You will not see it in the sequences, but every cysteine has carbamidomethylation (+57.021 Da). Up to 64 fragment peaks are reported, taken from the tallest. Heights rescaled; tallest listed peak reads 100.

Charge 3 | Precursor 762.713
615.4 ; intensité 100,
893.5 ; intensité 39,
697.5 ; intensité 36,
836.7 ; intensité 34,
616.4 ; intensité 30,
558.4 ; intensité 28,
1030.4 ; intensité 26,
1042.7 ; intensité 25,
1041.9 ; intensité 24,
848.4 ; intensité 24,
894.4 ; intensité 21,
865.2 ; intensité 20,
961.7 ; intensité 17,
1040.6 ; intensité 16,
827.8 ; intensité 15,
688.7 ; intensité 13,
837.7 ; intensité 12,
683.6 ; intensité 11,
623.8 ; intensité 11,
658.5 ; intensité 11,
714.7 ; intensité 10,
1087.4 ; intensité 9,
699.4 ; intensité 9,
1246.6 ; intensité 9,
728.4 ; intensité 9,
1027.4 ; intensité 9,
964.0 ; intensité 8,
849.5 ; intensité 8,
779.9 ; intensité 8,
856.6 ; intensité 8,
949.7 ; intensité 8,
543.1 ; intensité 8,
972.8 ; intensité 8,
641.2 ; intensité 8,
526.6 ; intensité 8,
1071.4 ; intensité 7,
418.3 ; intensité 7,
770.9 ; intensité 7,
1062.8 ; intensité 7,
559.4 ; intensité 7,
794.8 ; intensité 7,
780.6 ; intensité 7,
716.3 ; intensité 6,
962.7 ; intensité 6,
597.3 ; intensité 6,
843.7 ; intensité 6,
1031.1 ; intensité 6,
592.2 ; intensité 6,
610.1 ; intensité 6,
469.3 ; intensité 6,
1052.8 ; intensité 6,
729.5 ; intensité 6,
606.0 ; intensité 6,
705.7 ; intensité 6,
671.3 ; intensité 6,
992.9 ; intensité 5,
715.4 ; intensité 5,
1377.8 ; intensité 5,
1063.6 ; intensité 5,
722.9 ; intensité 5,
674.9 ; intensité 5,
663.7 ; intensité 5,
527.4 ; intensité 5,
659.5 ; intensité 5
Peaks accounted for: [(558.4, "y6+"), (615.4, "y7+"), (893.5, "y9+"), (1040.6, "y10+"), (972.8, "y18++"), (1030.4, "y19++"), (1087.4, "y20++"), (715.4, "b6+"), (1246.6, "b11+"), (623.8, "b11++"), (697.5, "b12++"), (770.9, "b13++"), (836.7, "b14++"), (865.2, "b15++"), (1041.9, "b19++"), (597.3, "y7-H2O+"), (728.4, "y8-H2O+"), (559.4, "y6+ M+1"), (616.4, "y7+ M+1"), (894.4, "y9+ M+1")]
Possible sequences: {"INDESRPISSFFFMGPTGVGK": "very high"}
Mods: none
Chemical formula: C103H156N26O31S
Calculated mass: 2285.1151 Da
Intensity explained: 55%
Bonds covered: 10 of 20
Source protein: ATP-dependent serine proteinase, heat shock protein (clpB, Q601C4)
Residues: 428-448
Protein's organism: Mesomycoplasma hyopneumoniae
Observed mass: 2285.117 Da
Stretches of unproven order: E4-R6, P7-F11, P16-V19, G20-K21

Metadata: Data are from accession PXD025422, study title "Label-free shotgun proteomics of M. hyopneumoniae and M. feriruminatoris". Species listed for the study: Mesomycoplasma hyopneumoniae 232 and Mycoplasma feriruminatoris. Conditions of this sample: strain: 232; material: cells; medium: Hayflick medium without glucose with 0.5% sodium pyruvate; time: 48 h growth. The peptides result from digestion with trypsin. Fragmentation by CID; spectra measured on LTQ Orbitrap Velos. Low-resolution MS/MS; allow 0.5 m/z on fragment masses.